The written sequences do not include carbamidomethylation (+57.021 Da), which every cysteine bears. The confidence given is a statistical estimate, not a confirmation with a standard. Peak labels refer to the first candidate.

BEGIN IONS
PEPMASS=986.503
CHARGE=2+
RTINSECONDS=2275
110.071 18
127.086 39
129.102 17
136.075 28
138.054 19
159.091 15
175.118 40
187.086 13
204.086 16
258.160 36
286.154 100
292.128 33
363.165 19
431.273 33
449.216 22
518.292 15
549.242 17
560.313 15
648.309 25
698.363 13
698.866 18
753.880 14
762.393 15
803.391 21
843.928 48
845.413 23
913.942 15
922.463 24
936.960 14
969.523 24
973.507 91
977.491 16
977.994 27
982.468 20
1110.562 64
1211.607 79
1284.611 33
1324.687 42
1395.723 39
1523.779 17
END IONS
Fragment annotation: 431.273 is y3, 560.313 is y4, 803.391 is y6, 973.507 is y8, 1110.562 is y9, 1211.607 is y10, 1324.687 is y11, 1395.723 is y12, 698.363 is y12^2, 1523.779 is y13, 762.393 is y13^2, 843.928 is y14^2, 936.960 is y15^2, 286.154 is b2, 449.216 is b3, 648.309 is b5, 129.102 is y1-18, 753.880 is y13-17^2, 845.413 is b7-17, 982.468 is b8-17, 258.160 is a2, 977.491 is prec-18^2, 977.994 is prec-17^2, 292.128 is internal YQ, 363.165 is internal YQA, 549.242 is internal WYQA, 110.071 is H immonium, 136.075 is Y immonium, 159.091 is W immonium, 698.866 is y12^2 13C
Sequence: VWYQALTHGLNEEQRK
Certainty: 99%
PTMs: none
Share of listed intensity explained: 80%
Bond coverage: 11 of 15
Species: Homo sapiens
Neutral mass: 1970.991 Da
Residues the ladder does not order: G9-L10, N11-E12, Q14-K16

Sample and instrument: This one is from Homo sapiens. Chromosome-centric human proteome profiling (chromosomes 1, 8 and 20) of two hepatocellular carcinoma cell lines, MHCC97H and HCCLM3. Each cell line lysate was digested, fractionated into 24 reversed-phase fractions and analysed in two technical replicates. Sample details: run type: fraction series; strain: HCCLM3; material: cells; health: hepatocellular carcinoma; method: Q Exactive, data-dependent LC-MS/MS. Acquired with HCD fragmentation.